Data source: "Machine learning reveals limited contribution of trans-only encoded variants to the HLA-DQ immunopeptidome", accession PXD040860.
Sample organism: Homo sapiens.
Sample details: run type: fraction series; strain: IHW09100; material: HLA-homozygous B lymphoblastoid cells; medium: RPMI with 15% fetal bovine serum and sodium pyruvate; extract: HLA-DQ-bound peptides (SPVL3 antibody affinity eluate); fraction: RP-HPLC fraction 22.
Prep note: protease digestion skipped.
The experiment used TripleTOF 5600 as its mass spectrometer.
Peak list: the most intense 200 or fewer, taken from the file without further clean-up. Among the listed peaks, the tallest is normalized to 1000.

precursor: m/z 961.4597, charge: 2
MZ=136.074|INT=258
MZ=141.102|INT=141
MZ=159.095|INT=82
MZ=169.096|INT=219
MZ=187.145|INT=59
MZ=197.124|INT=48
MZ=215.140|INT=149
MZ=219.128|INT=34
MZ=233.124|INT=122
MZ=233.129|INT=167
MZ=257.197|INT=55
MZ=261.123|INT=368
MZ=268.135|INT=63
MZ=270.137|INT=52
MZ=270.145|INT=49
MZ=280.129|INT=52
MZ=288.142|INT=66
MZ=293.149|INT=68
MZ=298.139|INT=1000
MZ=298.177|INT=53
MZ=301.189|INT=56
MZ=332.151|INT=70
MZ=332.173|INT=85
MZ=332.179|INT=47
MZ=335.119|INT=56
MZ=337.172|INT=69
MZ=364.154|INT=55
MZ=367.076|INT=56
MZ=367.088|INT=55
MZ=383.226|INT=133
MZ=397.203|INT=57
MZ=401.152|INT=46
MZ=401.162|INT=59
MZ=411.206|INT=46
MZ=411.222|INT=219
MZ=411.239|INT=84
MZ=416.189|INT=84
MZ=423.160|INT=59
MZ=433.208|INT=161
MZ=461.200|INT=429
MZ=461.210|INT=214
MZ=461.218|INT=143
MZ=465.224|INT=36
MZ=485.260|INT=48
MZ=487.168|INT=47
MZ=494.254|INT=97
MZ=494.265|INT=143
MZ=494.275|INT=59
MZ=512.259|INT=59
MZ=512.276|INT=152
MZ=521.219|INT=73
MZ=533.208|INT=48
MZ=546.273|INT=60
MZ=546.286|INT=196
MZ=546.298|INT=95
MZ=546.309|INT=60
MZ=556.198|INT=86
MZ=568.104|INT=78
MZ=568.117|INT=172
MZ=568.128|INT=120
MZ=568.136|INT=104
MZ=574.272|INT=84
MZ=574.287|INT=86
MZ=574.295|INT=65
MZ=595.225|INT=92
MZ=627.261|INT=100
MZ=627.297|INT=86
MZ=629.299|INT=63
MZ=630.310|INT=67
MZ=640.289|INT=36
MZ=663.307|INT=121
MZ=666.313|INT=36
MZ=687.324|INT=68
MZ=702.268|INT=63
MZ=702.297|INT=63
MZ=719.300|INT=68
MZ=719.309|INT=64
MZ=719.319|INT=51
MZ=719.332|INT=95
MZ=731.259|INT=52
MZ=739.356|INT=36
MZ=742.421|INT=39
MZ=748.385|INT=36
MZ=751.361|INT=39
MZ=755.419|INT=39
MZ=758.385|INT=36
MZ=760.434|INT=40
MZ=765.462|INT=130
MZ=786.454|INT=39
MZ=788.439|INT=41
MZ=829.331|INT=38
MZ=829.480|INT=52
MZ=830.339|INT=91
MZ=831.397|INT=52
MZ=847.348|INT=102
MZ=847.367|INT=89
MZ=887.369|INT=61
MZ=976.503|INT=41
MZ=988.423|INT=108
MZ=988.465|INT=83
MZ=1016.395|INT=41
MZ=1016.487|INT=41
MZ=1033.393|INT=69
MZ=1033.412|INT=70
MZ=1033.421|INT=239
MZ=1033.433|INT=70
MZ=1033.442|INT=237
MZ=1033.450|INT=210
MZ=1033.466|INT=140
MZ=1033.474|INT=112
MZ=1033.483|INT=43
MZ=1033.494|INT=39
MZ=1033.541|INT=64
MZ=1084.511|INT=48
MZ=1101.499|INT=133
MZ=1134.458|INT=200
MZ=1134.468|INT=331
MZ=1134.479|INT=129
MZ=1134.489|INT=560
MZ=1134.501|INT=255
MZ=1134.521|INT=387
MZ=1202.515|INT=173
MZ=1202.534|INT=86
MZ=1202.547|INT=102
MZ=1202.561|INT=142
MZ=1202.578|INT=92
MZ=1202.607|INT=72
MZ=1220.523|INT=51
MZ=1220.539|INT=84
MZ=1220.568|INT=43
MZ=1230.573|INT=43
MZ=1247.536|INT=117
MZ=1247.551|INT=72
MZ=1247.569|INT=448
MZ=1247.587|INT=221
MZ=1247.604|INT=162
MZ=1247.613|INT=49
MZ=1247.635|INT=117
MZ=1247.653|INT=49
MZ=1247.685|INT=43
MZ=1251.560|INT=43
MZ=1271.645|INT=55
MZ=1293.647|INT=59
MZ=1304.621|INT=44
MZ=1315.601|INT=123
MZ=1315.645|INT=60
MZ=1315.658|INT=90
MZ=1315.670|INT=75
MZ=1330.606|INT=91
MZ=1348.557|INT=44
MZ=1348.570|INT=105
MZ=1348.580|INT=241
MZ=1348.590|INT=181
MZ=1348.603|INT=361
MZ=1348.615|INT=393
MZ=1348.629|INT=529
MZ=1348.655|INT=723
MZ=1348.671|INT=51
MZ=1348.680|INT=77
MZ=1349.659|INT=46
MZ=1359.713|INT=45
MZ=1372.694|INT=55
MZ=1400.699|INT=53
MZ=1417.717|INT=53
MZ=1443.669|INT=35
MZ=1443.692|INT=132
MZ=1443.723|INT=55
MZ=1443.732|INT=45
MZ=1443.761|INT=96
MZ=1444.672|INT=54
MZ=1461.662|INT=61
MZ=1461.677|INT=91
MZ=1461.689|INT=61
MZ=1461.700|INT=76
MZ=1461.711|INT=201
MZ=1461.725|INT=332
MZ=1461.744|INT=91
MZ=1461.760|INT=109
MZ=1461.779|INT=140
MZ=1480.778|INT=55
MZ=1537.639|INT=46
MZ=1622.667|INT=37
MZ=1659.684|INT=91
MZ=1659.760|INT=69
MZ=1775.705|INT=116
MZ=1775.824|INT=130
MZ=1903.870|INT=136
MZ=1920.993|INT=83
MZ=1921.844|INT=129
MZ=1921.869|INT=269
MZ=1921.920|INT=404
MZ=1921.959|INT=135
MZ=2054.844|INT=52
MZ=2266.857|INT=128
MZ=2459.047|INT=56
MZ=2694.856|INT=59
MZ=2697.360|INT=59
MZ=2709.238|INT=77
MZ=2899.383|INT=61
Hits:
- YPAEITLTWQRDGEDQ - 0.99
Modifications: none; Elemental formula: C84H124N22O30; Mass error: +10.1 ppm; Share of listed intensity explained: 18%; Bond coverage: 10 of 15; Neutral mass: 1920.905 Da; Stretches of unproven order: Y1-P2, A3-E4, D12-D15
Fragment assignments: 1247.57 is y10; 461.20 is b4; 1348.62 is y11; 261.12 is b2; 1921.87 is parent; 136.07 is immonium Y; 1033.44 is y8; 233.13 is a2; 433.21 is a4; 1443.69 is y12-H2O; 1775.82 is b15; 1134.48 is y9; 847.35 is y7; 546.30 is a5; 1330.61 is y11-H2O; 830.34 is y7-NH3; 574.29 is b5; 1461.70 is y12; 719.30 is y6; 702.27 is y6-NH3; 1444.67 is y12-NH3; 831.40 is y14++; 1359.71 is b11; 1016.40 is y8-NH3